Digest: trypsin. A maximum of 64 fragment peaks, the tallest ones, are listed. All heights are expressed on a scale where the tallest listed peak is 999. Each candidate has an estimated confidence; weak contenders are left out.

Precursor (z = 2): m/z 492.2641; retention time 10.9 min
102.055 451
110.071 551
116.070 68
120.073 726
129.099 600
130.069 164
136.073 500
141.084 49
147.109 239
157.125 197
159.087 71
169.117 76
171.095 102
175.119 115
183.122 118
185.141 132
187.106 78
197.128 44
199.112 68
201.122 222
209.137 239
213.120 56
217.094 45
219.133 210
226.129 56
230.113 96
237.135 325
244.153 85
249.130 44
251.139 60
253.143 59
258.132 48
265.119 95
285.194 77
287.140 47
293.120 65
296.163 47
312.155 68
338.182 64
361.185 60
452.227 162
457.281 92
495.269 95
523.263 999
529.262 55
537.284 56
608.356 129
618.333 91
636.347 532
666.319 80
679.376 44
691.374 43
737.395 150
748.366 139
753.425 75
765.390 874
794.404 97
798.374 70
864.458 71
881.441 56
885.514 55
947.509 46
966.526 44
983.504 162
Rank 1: HVTNALEVT [confident, 99%]
Modified residues: none; Molecular formula: C42H70N12O15; Theoretical neutral mass: 982.5084 Da; Precursor mass error: +5.4 ppm; Bond coverage: 7 of 8; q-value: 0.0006; Measured neutral mass: 982.514 Da; Specificity: one end was not made by the enzyme; Order not shown by the fragments: H1-V2
Peaks accounted for:
102.055 y1-H2O
110.071 H immonium
201.122 y2-H2O
209.137 a2
219.133 y2
237.135 b2
338.182 b3
452.227 b4
495.269 a5
523.263 b5
608.356 a6
618.333 b6-H2O
636.347 b6
737.395 a7
748.366 b7-NH3
765.390 b7
864.458 b8